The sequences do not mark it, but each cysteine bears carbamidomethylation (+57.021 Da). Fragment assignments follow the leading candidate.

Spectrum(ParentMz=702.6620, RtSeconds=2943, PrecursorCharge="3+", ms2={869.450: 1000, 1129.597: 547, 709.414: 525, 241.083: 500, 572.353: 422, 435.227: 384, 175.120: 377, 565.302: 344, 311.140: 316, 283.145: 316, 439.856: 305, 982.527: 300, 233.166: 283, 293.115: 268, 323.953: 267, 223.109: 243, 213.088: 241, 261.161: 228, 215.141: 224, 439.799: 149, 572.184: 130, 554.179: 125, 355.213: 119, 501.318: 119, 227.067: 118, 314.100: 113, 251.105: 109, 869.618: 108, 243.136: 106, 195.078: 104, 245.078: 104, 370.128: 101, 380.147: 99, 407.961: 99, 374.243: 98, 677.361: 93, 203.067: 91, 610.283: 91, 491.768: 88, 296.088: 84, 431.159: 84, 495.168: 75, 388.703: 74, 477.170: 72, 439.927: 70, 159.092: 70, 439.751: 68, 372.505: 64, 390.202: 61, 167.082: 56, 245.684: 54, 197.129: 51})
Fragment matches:
| m/z | ion |
|---|---|
| 175.120 | y_1 +R |
| 501.318 | y_4 +NVI |
| 572.353 | y_5 +A |
| 709.414 | y_6 +H |
| 355.213 | y_6^2 |
| 869.450 | y_7 +C |
| 435.227 | y_7^2 |
| 982.527 | y_8 +I |
| 491.768 | y_8^2 |
| 1129.597 | y_9 +F |
| 565.302 | y_9^2 |
| 241.083 | b_2 +[Gln->pyro-Glu]-QE |
| 370.128 | b_3 +E |
| 572.184 | b_5 +DS |
| 677.361 | y_11-H2O^2 |
| 554.179 | b_5-H2O |
| 213.088 | a_2 |
| 203.067 | int. DS |
| 215.141 | int. EI-CO |
| 223.109 | int. SY-CO |
| 227.067 | int. ED-H2O |
| 233.166 | int. IF-CO |
| 243.136 | int. EI |
| 245.078 | int. ED |
| 251.105 | int. SY |
| 261.161 | int. IF |
| 293.115 | int. YE |
| 374.243 | int. IFI |
| 380.147 | int. SYE |
| 390.202 | int. EIF |
Rank 1: [Gln->pyro-Glu]-QEEDSYEIFICHANVIR (very high, 99%)
Modifications: cyclisation to pyroglutamate on the N-terminus; Molecular formula: C92H136N24O31S; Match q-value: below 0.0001; From protein: Serine/threonine-protein phosphatase PGAM5, mitochondrial (PGAM5, Q96HS1); Residues: 219-235; Order not shown by the fragments: Q1-E2, D4-S5, Y6-I8, N14-I16

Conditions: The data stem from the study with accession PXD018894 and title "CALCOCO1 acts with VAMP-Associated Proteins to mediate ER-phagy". Taxonomy: Homo sapiens. Conditions of this sample: strain: Flp-In T-REx HEK293; material: cell lysate; genotype: stable expression of EGFP-CALCOCO1; treatment: bait: EGFP-CALCOCO1; extract: GFP immunoprecipitate. The peptides result from digestion with trypsin. Spectra were recorded on Q Exactive using HCD fragmentation.